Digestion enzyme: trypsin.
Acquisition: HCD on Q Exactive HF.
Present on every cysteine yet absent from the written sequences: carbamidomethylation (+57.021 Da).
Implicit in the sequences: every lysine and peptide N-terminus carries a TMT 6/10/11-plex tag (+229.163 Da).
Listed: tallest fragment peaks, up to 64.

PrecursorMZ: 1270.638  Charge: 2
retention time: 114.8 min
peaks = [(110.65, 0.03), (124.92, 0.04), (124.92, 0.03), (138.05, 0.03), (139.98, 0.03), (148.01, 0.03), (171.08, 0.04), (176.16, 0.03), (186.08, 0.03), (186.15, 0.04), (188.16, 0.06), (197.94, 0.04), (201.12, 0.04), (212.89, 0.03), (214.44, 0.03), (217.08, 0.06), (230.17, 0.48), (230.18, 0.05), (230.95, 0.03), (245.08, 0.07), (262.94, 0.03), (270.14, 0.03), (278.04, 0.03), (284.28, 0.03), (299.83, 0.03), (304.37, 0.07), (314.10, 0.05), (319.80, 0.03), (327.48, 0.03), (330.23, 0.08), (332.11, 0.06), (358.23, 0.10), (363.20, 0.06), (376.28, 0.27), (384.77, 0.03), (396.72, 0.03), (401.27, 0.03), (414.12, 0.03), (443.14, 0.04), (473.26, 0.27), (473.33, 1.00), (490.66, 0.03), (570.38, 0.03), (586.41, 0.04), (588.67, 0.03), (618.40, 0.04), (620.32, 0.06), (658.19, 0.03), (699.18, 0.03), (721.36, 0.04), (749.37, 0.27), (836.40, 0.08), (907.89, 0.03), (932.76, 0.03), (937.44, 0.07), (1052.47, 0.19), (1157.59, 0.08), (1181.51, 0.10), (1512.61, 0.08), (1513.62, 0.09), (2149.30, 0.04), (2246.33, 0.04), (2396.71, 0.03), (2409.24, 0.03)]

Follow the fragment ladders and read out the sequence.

The precursor at m/z 1270.638 with charge 2+ has a neutral mass of 2539.261 Da.

y series, read from the C-terminus, beginning at water plus a proton (19.018):
y1 376.28: +357.26 = K(+229.16)
y2 473.33: +97.05 = P
y3 586.41: +113.08 = L/I
From the final y ion to the whole peptide (MH+): 1953.86 = an open gap

We read the b series from the N-terminus, starting from a proton (1.007):
b1 358.23: +357.22 = Q with the terminal +229.16
b2 473.26: +115.03 = D
b3 620.32: +147.06 = F
b4 749.37: +129.05 = E
b5 836.40: +87.03 = S
b6 937.44: +101.04 = T
b7 1052.47: +115.03 = D
b8 1181.51: +129.04 = E
b 1512.61: +331.10 = an open gap

Between the cleavages of b 1512.61 and y 586.41, by the precursor mass: 442.26 = an open gap

Reading, N- to C-terminus: QDFESTDE[331.10][442.26]LPK (unresolved stretches are given as masses). L is written for L/I.

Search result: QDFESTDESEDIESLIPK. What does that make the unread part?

331.10: SED, 331.102 by calculation
442.26: IESL, 442.243 by calculation
The whole peptide comes to 2539.258 Da, against 2539.261 measured.

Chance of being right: 0.99
Peak annotations: y2 (473.33), intact tag (230.17), b2 (473.26), y1 (376.28), b4 (749.37), b7 (1052.47), b8 (1181.51), b1 (358.23), b11 isotope (1513.62), b5 (836.40), a1 (330.23), b11 (1512.61), internal DE (245.08), b6 (937.44), internal DES (332.11), b3 (620.32), internal ES (217.08), internal DES-H2O (314.10), y3 (586.41), internal SL (201.12)